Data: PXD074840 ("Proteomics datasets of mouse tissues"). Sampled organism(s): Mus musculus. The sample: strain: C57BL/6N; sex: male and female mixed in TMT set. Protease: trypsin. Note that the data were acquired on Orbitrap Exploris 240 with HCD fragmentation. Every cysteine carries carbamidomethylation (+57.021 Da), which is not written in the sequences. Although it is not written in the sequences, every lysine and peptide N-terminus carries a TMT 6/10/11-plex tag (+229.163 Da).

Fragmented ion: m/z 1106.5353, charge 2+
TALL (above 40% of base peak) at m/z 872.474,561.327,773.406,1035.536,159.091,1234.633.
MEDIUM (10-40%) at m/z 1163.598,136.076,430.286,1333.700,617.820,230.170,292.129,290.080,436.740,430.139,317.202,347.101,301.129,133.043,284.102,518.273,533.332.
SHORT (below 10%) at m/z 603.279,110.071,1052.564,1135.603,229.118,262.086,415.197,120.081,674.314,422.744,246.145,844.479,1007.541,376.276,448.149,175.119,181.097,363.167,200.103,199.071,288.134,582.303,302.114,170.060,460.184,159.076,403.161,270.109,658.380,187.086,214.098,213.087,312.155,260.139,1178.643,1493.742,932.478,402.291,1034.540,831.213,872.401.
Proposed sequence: SLMPDVYQAVCEGTWNL, 99%
PTMs: only the fixed ones
Chemical formula: C95[13C]4H151N22[15N]O30S2
Theoretical neutral mass: 2211.0543 Da
Mass error: +0.8 ppm
Backbone bonds with an ion: 12 of 16
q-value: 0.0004
Protein's organism: Mus musculus
Precursor neutral mass: 2211.056 Da
Ions assigned: 133.043 [immonium C(cam)] | 136.076 [immonium Y] | 159.076 [GT internal] | 159.091 [immonium W] | 200.103 [QA internal] | 213.087 [PD internal] | 229.118 [y2-17] | 230.170 [whole tag] | 246.145 [y2] | 260.139 [TW-28 internal] | 262.086 [CE-28 internal] | 288.134 [TW internal] | 290.080 [CE internal] | 292.129 [YQ internal] | 301.129 [WN internal] | 312.155 [PDV internal] | 317.202 [b1] | 347.101 [CEG internal] | 363.167 [YQA internal] | 402.291 [a2] | 415.197 [y3-17] | 430.286 [b2] | 448.149 [CEGT internal] | 460.184 [AVCE internal] | 533.332 [a3] | 561.327 [b3] | 603.279 [PDVYQ internal] | 658.380 [b4] | 674.314 [PDVYQA internal] | 773.406 [b5] | 844.479 [a6] | 872.474 [b6] | 1007.541 [a7] | 1035.536 [b7] | 1135.603 [a8] | 1163.598 [b8] | 1234.633 [b9] | 1333.700 [b10] | 1493.742 [b11]